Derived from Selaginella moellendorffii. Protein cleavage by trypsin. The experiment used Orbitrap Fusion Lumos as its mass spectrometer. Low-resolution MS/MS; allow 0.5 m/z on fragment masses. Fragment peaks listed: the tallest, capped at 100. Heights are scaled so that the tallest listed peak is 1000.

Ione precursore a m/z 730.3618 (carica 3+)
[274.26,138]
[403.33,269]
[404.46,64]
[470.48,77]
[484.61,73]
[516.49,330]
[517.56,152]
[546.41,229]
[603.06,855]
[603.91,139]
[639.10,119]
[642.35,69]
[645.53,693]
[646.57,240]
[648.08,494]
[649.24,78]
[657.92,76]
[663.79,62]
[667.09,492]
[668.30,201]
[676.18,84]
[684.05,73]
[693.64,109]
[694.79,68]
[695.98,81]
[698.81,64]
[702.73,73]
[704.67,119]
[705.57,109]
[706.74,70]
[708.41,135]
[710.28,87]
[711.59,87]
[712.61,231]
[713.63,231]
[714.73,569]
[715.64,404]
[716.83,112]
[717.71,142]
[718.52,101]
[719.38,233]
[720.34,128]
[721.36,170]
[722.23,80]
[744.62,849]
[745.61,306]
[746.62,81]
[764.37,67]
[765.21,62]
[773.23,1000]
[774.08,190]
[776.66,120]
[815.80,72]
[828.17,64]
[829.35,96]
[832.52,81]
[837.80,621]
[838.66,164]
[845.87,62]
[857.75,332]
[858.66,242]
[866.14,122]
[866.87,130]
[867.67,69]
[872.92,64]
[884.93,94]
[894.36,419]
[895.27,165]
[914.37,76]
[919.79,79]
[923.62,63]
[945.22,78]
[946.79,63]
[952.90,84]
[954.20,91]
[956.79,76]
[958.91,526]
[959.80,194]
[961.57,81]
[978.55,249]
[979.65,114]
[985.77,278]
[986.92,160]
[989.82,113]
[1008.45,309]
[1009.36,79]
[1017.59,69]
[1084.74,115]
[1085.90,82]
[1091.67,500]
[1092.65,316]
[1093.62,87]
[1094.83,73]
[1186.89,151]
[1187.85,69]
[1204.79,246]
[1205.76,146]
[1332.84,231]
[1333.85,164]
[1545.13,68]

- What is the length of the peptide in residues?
  Length: 18 residues.

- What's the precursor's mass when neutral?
  Take the m/z, subtract 1.00728, multiply what remains by 3, and you get 2188.064 Da.

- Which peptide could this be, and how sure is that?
  1. QDM[Oxidation]VDDEELLQLVELEVR (secure, 99%)

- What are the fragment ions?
  274.26 y2, 403.33 y3, 516.49 y4, 645.53 y5, 744.62 y6, 857.75 y7, 985.77 y8, 978.55 b8, 1091.67 b9, 546.41 b9²⁺, 1204.79 b10, 603.06 b10²⁺, 1332.84 b11, 667.09 b11²⁺, 773.23 b13²⁺, 837.80 b14²⁺, 894.36 b15²⁺, 958.91 b16²⁺, 1008.45 b17²⁺, 832.52 b7-NH3, 961.57 b8-NH3, 657.92 b11-H2O²⁺, 714.73 b12-H2O²⁺, 404.46 y3+i, 517.56 y4+i, 646.57 y5+i, 745.61 y6+i, 979.65 b8+i, 986.92 y8+i, 1092.65 b9+i, 1205.76 b10+i, 1333.85 b11+i

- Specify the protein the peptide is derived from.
  Elongation factor Tu (SELMODRAFT_236411, D8T8L9), residues 134 to 151.

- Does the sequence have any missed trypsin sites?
  It has none.